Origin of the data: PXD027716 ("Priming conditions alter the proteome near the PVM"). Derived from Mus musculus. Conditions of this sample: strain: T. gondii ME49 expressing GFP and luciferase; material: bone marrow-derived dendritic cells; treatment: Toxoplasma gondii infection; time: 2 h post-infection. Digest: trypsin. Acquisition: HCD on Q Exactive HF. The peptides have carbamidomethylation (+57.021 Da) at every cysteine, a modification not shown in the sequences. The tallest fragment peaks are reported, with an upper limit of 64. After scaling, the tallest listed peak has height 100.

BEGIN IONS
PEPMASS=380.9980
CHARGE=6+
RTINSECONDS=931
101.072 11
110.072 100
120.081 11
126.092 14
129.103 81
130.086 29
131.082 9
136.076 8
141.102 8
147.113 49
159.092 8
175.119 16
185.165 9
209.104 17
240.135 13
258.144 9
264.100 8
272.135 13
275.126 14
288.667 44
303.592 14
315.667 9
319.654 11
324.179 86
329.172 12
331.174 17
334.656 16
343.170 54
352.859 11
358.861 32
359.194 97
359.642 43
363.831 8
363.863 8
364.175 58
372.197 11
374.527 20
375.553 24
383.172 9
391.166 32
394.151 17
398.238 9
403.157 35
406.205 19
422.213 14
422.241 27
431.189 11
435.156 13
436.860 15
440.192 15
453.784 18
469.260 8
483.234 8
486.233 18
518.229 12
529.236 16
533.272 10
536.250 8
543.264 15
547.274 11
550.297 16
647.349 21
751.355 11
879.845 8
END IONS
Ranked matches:
* HHCPADSPASWM[+15.9949]HAHHGSSR: 99%
Modifications: oxidation on M12
Molecular formula: C94H133N35O29S2
Calculated mass: 2279.9450 Da
Share of listed intensity explained: 26%
Bonds covered: 10 of 19
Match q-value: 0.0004
Protein's organism: Mus musculus
Annotated peaks:
immonium H: 110.072
immonium W: 159.092
y1: 175.119
y5++: 272.135
b2: 275.126
y3-H2O: 331.174
b6++: 359.642
b7-H2O++: 394.151
b7++: 403.157
y4: 406.205
b3: 435.156
y11+++: 436.860
y9-CH4SO++: 486.233
y9++: 518.229
y5: 543.264
y7: 751.355